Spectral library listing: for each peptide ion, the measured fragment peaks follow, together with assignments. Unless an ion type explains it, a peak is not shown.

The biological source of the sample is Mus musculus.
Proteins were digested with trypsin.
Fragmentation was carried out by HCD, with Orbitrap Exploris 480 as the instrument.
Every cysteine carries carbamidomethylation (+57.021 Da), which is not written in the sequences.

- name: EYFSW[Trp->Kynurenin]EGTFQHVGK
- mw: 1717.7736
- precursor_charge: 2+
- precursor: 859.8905
mz;intensity %;assignment
110.071;13;immonium H
120.081;100;immonium F
129.102;49;y1-H2O
136.075;28;immonium Y
147.113;9;y1
204.134;30;y2
207.113;12;int(FS-CO)
217.098;5;int(FS-H2O)
235.107;20;int(FS)
237.134;13;int(HV)
265.118;82;a2
275.103;15;b2-H2O
278.114;15;int(SW[Trp->Kynurenin])
293.113;55;b2
303.203;16;y3
422.174;11;b3-H2O
425.185;7;int(FSW[Trp->Kynurenin])
440.184;9;b3
440.265;36;y4
509.203;8;b4-H2O
551.296;7;y5-NH3
568.319;10;y5
715.391;16;y6
816.437;10;y7
873.460;50;y8
984.492;12;y9-H2O
1002.499;36;y9
1175.549;10;y10-NH3
1192.571;16;y10
1261.582;5;y11-H2O
1279.605;32;y11
1426.667;27;y12
Confidence: good, 90%

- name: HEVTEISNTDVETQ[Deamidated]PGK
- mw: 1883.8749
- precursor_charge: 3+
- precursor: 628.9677
mz;intensity %;assignment
110.071;66;immonium H
129.102;92;y1-H2O
130.086;34;y1-NH3
147.113;77;y1
204.134;18;y2
267.108;32;b2
301.187;100;y3
366.180;18;b3
578.259;22;b5-H2O
596.267;62;b5
660.322;23;y6
709.349;31;b6
759.391;21;y7
778.366;16;b7-H2O
Confidence: good, 95%

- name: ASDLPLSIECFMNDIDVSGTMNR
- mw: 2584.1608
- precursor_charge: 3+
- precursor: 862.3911
mz;intensity %;assignment
120.081;43;immonium F
133.043;6;immonium C(cam)
173.129;6;int(LS-CO)
175.119;18;y1
183.149;12;int(LP-CO)
187.108;6;int(VS)
201.123;19;int(LS)
211.144;7;int(LP)
229.119;7;int(DL)
230.079;8;int(ND)
256.093;30;b3-H2O
272.135;5;y2-NH3
274.103;58;b3
280.166;10;int(PLS-H2O)
289.162;6;y2
290.081;7;int(EC)
298.176;13;int(PLS)
308.107;8;int(CF)
359.193;17;a4
361.115;7;int(MND)
387.187;15;b4
403.170;6;y3-NH3
420.205;7;y3
484.239;11;b5
508.186;6;int(FMND)
521.253;8;y4
540.304;10;int(PLSIE)
578.270;46;y5
597.327;8;b6
647.293;6;y6-H2O
665.303;94;y6
684.356;7;b7
700.332;6;int(PLSIEC)
764.371;54;y7
879.398;100;y8
992.481;27;y9
1107.508;20;y10
1221.556;27;y11
1352.595;11;y12
1499.670;5;y13
Confidence: firm, 99%

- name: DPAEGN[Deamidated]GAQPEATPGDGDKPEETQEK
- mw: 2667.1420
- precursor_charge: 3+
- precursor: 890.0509
mz;intensity %;assignment
129.102;28;y1-H2O
130.086;10;y1-NH3
147.113;14;y1
169.097;12;int(PA)
185.092;45;a2
199.108;13;int(TP)
201.087;11;int(AE)
213.086;69;b2
227.102;44;int(PE)
266.113;26;b3-H2O
276.156;15;y2
284.124;93;b3
298.140;57;int(PAE)
301.115;9;int(GN[Deamidated]GA)
387.187;10;y3-NH3
399.188;29;int(PEAT)
413.167;50;b4
442.158;19;int(PGDGD)
470.189;31;b5
505.263;12;y4
570.255;23;int(PGDGDK)
624.235;9;b7-H2O
634.305;10;y5
642.245;18;b7
695.266;11;b8-H2O
713.268;37;b8
715.325;90;y13 2+
765.846;23;y14 2+
823.327;17;b9-H2O
841.334;53;b9
860.399;80;y7
905.407;15;y17-H2O 2+
914.415;82;y17 2+
969.437;14;y18-H2O 2+
969.945;26;y18-NH3 2+
988.503;28;y8
1128.488;25;y22 2+
1160.554;33;y10
1332.588;10;y12
1412.620;9;y13-NH3
1429.644;100;y13
1530.690;18;y14
1601.742;9;y15
1827.815;15;y17
Confidence: good, 90%

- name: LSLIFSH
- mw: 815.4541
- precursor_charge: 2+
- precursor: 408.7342
mz;intensity %;assignment
110.071;40;immonium H
120.081;100;immonium F
156.077;31;y1
173.128;14;a2
183.113;3;b2-H2O
199.181;6;int(LI-CO)
201.124;10;b2
225.098;6;y2-H2O
227.176;3;int(LI)
233.165;8;int(IF-CO)
243.108;17;y2
261.161;9;int(IF)
296.197;5;b3-H2O
314.207;4;b3
372.170;3;y3-H2O
390.176;12;y3
503.263;8;y4
616.347;5;y5
703.374;6;y6
Confidence: firm, 99%